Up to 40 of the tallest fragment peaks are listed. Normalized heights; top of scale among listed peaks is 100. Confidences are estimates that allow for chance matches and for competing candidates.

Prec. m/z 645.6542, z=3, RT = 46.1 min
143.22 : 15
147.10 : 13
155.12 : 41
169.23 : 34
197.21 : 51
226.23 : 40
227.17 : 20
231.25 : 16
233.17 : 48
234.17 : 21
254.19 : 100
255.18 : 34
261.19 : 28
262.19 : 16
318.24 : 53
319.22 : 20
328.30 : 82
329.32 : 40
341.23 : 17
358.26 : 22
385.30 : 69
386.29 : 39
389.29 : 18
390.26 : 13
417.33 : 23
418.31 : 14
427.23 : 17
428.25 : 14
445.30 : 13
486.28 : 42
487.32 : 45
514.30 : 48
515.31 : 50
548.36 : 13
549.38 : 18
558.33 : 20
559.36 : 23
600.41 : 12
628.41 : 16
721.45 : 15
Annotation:
y1 147.10
y2 261.19
y3 358.26
y4 445.30
y6 721.45
y3-NH3 341.23
b8++ or y4-H2O 427.23
Peptide call: AVDNPENITFIFESPNK (confidence 0.90)
Modifications: none
Molecular formula: C87H131N21O29
Monoisotopic mass: 1933.9422 Da
Error: -0.7 ppm
Explained intensity: 10%
Bonds covered: 5 of 16
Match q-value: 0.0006
Protein match: DNA sliding clamp PCNA (727275, A0A7M7G2W6)
Residues: 92-108
Taxon: Apis mellifera
Order not fixed by the main ion series: A1-I11, F12-E13

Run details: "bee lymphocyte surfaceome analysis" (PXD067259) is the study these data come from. The sample originates from Apis mellifera. Sample conditions: material: hemocytes; extract: cell-surface tryptic shaving peptides. Proteolytic enzyme: trypsin. Spectra from Orbitrap Exploris 240, fragmentation method HCD. Fragment m/z values are accurate only to about 0.5.